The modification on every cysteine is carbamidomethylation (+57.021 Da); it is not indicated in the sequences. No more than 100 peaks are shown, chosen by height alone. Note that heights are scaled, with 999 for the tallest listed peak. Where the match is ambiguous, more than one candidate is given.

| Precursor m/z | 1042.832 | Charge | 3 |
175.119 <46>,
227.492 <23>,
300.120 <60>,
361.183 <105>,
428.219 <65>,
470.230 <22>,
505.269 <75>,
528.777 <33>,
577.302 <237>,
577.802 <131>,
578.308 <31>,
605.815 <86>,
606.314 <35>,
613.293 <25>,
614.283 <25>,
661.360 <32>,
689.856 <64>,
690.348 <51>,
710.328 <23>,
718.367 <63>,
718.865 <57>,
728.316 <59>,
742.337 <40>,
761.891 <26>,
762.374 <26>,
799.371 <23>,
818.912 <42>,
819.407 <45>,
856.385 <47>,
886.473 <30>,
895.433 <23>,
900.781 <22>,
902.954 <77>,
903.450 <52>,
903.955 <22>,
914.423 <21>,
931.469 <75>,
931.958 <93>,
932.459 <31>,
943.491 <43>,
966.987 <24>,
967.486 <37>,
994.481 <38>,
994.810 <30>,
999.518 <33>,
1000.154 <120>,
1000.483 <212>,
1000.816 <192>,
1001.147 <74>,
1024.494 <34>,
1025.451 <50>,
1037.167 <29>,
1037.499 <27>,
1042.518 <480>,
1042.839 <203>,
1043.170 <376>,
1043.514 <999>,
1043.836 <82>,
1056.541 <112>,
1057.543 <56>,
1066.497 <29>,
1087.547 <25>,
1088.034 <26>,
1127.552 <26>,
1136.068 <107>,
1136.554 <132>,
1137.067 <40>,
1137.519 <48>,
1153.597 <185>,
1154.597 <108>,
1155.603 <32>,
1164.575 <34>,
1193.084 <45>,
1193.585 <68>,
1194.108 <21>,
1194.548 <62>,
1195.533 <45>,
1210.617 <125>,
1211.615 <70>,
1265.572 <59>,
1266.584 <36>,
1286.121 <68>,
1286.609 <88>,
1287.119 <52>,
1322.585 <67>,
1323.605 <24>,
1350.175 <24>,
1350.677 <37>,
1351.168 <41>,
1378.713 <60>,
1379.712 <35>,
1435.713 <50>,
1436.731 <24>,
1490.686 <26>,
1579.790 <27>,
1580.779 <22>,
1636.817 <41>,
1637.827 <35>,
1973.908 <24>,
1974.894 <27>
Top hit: unknown

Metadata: Organism of origin: Bos taurus. The sample: strain: Holstein; material: rumen epithelium. Proteins were proteolysed with trypsin. Instrument and fragmentation method: Q Exactive HF, HCD.